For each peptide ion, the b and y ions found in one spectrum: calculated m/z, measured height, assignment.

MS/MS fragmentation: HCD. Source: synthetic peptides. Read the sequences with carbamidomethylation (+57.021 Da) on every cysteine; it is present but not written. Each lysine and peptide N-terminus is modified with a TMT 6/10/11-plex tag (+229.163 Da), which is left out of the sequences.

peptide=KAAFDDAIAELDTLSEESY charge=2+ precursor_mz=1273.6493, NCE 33
182.081 5 y1
269.113 5 y2
398.156 2 y3
587.428 11 b1
614.230 2 y5
658.465 5 b2
681.395 41 b9(2+)
729.502 8 b3
745.916 100 b10(2+)
802.458 35 b11(2+)
828.362 2 y7
859.972 95 b12(2+)
876.571 5 b4
910.496 44 b13(2+)
967.038 9 b14(2+)
991.598 18 b5
1010.554 10 b15(2+)
1075.075 5 b16(2+)
1106.625 24 b6
1139.596 14 b17(2+)
1177.662 15 b7
1183.112 3 b18(2+)
1290.746 21 b8
1361.783 13 b9
1490.826 10 b10
1603.910 2 b11
1718.937 3 b12
1819.984 1 b13

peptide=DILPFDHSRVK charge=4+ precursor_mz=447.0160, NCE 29
285.850 4 y5(3+)
324.193 1 y6(3+)
345.197 15 b1
359.742 4 y4(2+)
376.276 3 y1
405.566 57 y8(3+)
428.272 33 y5(2+)
443.261 1 y9(3+)
458.281 90 b2
475.344 2 y2
485.785 30 y6(2+)
559.319 37 y7(2+)
571.365 36 b3
607.846 100 y8(2+)

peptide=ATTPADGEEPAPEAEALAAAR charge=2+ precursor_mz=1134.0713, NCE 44
175.119 48 y1
246.156 8 y2
301.207 100 b1
317.193 11 y3
388.230 14 y4
402.255 80 b2
501.314 9 y5
503.303 45 b3
572.352 35 y6
671.393 8 b5
701.394 7 y7
772.431 27 y8
786.419 27 b6
843.441 8 b7
901.474 3 y9
972.484 12 b8
998.527 14 y10
1069.564 4 y11
1101.526 13 b9
1166.616 35 y12
1198.579 2 b10
1269.616 3 b11
1295.659 5 y13
1424.702 1 y14
1481.723 16 y15
1596.750 1 y16
1764.840 2 y18
1766.828 1 b16

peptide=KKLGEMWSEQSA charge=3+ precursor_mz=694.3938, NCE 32
177.087 65 y2
294.218 7 b1(2+)
305.146 9 y3
472.847 5 b2(2+)
529.389 10 b3(2+)
557.899 5 b4(2+)
587.428 4 b1
622.421 60 b5(2+)
687.941 80 b6(2+)
780.981 47 b7(2+)
824.497 64 b8(2+)
889.018 100 b9(2+)
953.047 27 b10(2+)

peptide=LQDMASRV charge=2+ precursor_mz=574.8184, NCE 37
118.086 4 y1
274.187 2 y2
343.254 21 b1
361.219 2 y3
432.257 4 y4
471.313 10 b2
516.279 27 b7(2+)
563.297 60 y5
586.340 100 b3
678.324 7 y6
717.380 28 b4
788.417 27 b5
806.383 20 y7
875.449 12 b6